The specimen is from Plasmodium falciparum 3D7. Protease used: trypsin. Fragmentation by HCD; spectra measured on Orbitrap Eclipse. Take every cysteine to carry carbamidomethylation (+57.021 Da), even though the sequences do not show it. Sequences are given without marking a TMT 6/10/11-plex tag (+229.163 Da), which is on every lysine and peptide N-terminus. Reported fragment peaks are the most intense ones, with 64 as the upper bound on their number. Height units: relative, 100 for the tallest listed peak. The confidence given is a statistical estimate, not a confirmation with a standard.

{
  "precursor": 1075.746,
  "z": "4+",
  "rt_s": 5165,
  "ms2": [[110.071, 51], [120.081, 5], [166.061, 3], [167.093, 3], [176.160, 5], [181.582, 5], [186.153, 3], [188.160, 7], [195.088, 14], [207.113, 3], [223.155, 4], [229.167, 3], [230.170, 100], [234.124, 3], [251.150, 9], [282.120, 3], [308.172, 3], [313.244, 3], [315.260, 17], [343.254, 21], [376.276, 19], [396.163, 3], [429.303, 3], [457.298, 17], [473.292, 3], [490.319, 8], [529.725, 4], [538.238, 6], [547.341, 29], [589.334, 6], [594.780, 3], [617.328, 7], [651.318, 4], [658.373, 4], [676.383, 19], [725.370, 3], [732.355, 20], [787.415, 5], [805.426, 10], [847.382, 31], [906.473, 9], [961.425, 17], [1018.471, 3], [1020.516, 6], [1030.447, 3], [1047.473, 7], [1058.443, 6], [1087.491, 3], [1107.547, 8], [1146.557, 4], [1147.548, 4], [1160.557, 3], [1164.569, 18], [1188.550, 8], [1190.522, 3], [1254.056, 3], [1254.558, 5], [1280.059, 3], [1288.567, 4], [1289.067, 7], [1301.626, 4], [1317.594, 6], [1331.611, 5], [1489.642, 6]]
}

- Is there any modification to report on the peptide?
  Yes. Reportable: phosphorylation on S21.

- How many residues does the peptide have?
  Number of residues: 34.

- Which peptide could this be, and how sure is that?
  - INCDDNNLEGDSFNVANRNDS[Phospho]IVLHGSNTEEGNK: highly likely, 85%
- INCDDNNLEGDS[Phospho]FNVANRNDSIVLHGSNTEEGNK: less likely, 10%
The site of the modification is ambiguous.

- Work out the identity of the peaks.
  110.07 → immonium H
120.08 → immonium F
167.09 → int. HG-CO
195.09 → int. HG
223.16 → int. LH-CO
230.17 → cleaved tag
251.15 → int. LH
282.12 → int. HGS
308.17 → int. LHG
315.26 → a1
343.25 → b1
376.28 → y1
396.16 → int. HGSN
429.30 → a2
457.30 → b2
473.29 → y2-NH3
490.32 → y2
547.34 → y3
589.33 → a3
617.33 → b3
651.32 → y10^2
658.37 → y4-H2O
676.38 → y4
732.36 → b4
787.42 → y5-H2O
805.43 → y5
847.38 → b5
906.47 → y6
961.43 → b6
1020.52 → y7
1058.44 → b7-NH3
1107.55 → y8
1146.56 → y9-H2O
1147.55 → y9-NH3
1160.56 → a8
1164.57 → y9
1188.55 → b8
1254.06 → b20^2
1254.56 → b20^2 13C
1288.57 → b21-H3PO4^2
1289.07 → b21-H3PO4^2 13C
1301.63 → y10
1317.59 → b9
1489.64 → b11

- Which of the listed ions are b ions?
  b1, b2, b3, b4, b5, b6, b8, b9, b11 and b20.

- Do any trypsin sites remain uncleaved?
  1 skipped, after R18.

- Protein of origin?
  Uncharacterized protein (PF3D7_0609700, C6KSU4), residues 1687 to 1720.